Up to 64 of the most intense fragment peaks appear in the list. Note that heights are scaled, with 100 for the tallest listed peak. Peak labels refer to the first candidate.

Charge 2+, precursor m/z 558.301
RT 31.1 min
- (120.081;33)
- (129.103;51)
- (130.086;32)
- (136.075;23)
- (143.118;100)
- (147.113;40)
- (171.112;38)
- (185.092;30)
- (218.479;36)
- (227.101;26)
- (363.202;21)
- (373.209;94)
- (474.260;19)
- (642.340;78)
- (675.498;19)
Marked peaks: y1 147.11, b2 171.11, b4 373.21, b5 474.26, b7 642.34, y1-18 129.10, y1-17 130.09, a2 143.12, internal-PE 227.10
First choice: GLTTTPATPEK (secure)
Chemical formula: C48H82N12O18 | Intensity explained: 75% | Neutral mass: 1114.587 Da

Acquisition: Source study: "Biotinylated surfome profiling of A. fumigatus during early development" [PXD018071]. Species of origin: Aspergillus fumigatus CEA10. The sample: strain: CEA10; extract: SDS buffer extract. Protein cleavage by trypsin. Spectra were acquired on Q Exactive HF.